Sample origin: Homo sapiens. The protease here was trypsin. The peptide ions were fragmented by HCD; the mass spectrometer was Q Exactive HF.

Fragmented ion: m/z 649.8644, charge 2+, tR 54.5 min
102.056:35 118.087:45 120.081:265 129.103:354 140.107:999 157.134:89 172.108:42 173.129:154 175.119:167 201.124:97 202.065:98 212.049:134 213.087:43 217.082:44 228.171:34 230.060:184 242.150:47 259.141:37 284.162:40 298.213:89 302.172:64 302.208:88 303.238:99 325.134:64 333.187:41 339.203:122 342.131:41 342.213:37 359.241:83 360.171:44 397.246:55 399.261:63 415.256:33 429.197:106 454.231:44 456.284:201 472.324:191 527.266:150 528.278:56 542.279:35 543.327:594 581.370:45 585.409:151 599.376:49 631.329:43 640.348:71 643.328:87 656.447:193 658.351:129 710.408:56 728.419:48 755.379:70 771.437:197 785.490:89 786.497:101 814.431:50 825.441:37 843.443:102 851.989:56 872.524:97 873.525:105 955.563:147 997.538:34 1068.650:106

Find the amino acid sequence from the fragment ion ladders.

Precursor m/z 649.8644, charge 2+, neutral mass 1297.714 Da.

The y ladder begins at 19.018 (water plus a proton) and is read from the C-terminus:
y1 118.087: +99.069 = V
y? 302.208: +184.121 = a gap that may be A + L/I (this step gives no order)
y? 456.284: +154.076 = a gap that may be G + P (this step gives no order)
Beyond the last y ion, up to the whole peptide (MH+): 842.44 = a gap that this step does not resolve

b ladder, starting at 1.007 for a proton, read from the N-terminus:
b2 201.124: +200.117 = a gap that may be L/I + S, or T + V (this step gives no order)
b3 302.172: +101.048 = T
b4 415.256: +113.084 = L/I
b? 599.376: +184.120 = a gap that may be A + L/I (this step gives no order)
b? 728.419: +129.043 = E
b? 843.443: +115.024 = D

So far the sequence reads (200.117 Da)TL(184.120 Da)ED(154.076 Da)(184.121 Da)V, with masses in place of the unread parts. L stands for leucine or isoleucine, which have the same mass.

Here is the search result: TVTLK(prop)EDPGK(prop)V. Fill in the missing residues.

200.117: TV, 200.116 by calculation
184.120: K(prop), 184.121 by calculation
154.076: PG, 154.074 by calculation
184.121: K(prop), 184.121 by calculation
The whole peptide comes to 1297.713 Da, against 1297.714 measured.

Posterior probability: 0.90
Identified fragments: y1 +V 118.087, y2 +K(prop) 302.208, y4 +PG 456.284, b2 +TV 201.124, b3 +T 302.172, b4 +L 415.256, b5 +K(prop) 599.376, b6 +E 728.419, b7 +D 843.443, b9 +PG 997.538, b3-H2O 284.162, b4-H2O 397.246, b5-H2O 581.370, b6-H2O 710.408, b7-H2O 825.441, a2 173.129, immonium E 102.056